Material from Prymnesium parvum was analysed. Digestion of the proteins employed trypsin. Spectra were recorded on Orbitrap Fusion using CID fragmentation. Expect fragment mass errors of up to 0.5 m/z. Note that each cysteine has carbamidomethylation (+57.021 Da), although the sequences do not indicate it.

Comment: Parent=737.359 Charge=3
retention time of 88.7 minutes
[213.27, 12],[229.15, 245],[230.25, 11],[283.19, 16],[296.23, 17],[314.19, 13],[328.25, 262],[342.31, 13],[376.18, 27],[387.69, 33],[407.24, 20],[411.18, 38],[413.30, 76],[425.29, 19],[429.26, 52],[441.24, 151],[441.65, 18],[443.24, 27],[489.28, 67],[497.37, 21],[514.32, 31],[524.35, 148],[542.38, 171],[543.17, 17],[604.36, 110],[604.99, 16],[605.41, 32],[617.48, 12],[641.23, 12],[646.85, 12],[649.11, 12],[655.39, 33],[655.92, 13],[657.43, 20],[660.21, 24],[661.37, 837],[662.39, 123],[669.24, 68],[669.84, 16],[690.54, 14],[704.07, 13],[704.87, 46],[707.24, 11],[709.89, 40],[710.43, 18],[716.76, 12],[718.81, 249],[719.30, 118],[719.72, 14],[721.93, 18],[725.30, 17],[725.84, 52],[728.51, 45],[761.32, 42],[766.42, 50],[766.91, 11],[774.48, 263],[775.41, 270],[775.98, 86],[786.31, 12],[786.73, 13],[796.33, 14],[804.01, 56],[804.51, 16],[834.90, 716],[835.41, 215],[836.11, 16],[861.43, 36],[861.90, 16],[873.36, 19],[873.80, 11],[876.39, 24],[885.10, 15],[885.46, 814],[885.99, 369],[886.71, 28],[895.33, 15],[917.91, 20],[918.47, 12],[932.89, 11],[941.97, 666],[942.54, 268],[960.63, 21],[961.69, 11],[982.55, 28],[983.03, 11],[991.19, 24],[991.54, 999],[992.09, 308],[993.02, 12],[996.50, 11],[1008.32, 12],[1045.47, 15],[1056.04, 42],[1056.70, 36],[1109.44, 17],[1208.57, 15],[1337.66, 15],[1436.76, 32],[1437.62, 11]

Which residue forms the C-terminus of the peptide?
Residue: arginine (R).

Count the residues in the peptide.
The peptide has 20 residues.

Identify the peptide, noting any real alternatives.
VEVITPEEHMGDVIGDINSR
ID confidence: 0.99

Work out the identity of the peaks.
b2 (229.15), b3 (328.25), y3 (376.18), y7 2+ (387.69), a4 (413.30), b4 (441.24), y4 (489.28), b5-H2O (524.35), b5 (542.38), y5 (604.36), y12 2+ (657.43), y6 (661.37), y6 isotope (662.39), b13-H2O 2+ (709.89), b13 2+ (718.81), b14-H2O 2+ (766.42), y7 (774.48), b14 2+ (775.41), b15 2+ (804.01), y15 2+ (834.90), b16 2+ (861.43), y16 2+ (885.46), b17 2+ (917.91), y17 2+ (941.97), y18-H2O 2+ (982.55), y18 2+ (991.54), y19 2+ (1056.04), b13 (1436.76), b13 isotope (1437.62)

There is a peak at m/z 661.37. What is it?
m/z 661.37: y6, the last 6 residues (GDINSR), charge 1+.

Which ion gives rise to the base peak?
It is y18 2+ at m/z 991.54: the last 18 residues (VITPEEHMGDVIGDINSR), charge 2+.

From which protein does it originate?
Elongation factor G, mitochondrial (AB1Y20_018952, A0AB34JSS2), residues 648 to 667.